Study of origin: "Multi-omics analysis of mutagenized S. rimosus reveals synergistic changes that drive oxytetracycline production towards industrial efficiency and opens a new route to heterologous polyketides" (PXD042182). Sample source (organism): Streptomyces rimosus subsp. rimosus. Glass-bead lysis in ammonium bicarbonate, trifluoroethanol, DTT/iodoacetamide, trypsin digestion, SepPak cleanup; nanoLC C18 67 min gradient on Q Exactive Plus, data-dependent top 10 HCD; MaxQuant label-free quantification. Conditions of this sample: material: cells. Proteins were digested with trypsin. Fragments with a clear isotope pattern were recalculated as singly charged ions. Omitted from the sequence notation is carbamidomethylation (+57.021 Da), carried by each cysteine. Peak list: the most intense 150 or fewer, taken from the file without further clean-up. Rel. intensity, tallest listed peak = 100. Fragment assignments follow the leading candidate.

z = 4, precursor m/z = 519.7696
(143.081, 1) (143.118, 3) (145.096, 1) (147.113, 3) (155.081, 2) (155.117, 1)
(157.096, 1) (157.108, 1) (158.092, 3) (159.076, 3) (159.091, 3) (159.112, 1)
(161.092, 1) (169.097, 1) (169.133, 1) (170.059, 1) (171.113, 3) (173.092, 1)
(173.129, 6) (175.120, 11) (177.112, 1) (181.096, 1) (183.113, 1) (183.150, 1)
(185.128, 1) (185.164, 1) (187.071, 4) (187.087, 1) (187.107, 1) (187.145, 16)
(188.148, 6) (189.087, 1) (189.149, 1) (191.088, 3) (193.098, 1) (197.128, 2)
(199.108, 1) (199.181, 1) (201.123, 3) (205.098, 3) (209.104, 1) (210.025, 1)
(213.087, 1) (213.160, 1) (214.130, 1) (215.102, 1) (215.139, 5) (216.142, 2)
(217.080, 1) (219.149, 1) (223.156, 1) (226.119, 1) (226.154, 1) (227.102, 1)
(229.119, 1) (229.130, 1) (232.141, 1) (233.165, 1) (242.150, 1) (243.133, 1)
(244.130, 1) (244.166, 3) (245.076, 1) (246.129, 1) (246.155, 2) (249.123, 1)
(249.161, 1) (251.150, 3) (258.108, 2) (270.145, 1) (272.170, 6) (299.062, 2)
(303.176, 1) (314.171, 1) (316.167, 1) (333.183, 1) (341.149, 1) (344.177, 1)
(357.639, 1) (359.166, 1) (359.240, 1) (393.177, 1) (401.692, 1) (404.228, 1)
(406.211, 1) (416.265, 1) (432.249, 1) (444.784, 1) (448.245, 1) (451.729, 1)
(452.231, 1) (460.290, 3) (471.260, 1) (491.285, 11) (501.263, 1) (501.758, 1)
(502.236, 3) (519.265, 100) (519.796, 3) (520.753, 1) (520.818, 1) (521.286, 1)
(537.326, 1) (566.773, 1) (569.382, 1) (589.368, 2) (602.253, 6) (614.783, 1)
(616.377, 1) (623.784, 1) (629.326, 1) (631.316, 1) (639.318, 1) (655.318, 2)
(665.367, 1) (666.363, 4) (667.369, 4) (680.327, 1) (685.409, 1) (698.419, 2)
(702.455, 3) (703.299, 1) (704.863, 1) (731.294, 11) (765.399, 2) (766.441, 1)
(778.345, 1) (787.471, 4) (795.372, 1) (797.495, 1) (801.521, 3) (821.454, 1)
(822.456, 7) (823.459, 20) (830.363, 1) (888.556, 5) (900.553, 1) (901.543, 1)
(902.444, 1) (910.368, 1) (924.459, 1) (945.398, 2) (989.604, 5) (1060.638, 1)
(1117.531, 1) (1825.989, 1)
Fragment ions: 147.113 y1; 159.112 y4^3; 589.368 y5; 197.128 y5^3; 702.455 y6; 801.521 y7; 888.556 y8; 444.784 y8^2; 989.604 y9; 1060.638 y10; 359.166 b3; 602.253 b5; 731.294 b6; 830.363 b7; 945.398 b8; 357.639 b6-NH3^2; 703.299 a6
Likeliest peptide: SDRQDEVDAATSVINSLKK
Reliability: almost certain
Modified residues: none
Chemical formula: C85H146N26O34
Error: -0.1 ppm
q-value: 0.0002
Source protein: D,D-dipeptide-binding periplasmic protein DdpA (ddpA1, A0ABY3YYQ5)
Protein positions: 419-437
Taxon: Streptomyces rimosus
Residues whose order the peaks leave open: S1-R3, Q4-D5, S16-K18